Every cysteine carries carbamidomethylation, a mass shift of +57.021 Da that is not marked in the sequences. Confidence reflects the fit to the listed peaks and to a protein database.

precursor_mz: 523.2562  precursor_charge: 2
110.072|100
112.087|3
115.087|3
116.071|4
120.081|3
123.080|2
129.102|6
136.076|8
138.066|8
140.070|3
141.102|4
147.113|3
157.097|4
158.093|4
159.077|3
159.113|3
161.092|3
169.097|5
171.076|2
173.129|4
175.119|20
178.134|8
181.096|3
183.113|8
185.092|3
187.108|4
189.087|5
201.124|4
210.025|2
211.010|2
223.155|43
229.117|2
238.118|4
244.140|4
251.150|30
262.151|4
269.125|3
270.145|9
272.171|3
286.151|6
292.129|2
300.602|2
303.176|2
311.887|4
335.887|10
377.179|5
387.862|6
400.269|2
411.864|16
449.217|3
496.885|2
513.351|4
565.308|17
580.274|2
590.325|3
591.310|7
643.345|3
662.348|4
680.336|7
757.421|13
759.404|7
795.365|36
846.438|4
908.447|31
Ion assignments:
110.072 H immonium
112.087 R-17 immonium
136.076 Y immonium
158.093 y1-17
175.119 y1
201.124 internal-LD-28
223.155 a2
229.117 internal-LD
251.150 b2
286.151 y2-17
292.129 internal-YQ
303.176 y2
449.217 y3-17
565.308 y4
580.274 b5
680.336 y5
795.365 y6
908.447 y7
Call: HLDDVYQR (0.99)
Precursor mass error: -1.0 ppm
Explained intensity: 60%
Bonds covered: 7 of 7
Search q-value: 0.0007

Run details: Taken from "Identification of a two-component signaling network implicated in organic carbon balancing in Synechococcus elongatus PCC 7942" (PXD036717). The sample derives from Synechococcus elongatus PCC 7942 = FACHB-805. Sample conditions: strain: PCC 7942; material: cells; genotype: sucrose export strain (CscB-SPS); extract: streptavidin-enriched biotinylated proteins; comparison: ManS-APEX2 bait versus parent strain without fusion. Protease for the digest: trypsin. Instrument of acquisition: Q Exactive. Fragment m/z values are singly charged equivalents where a charge could be assigned, and as recorded otherwise.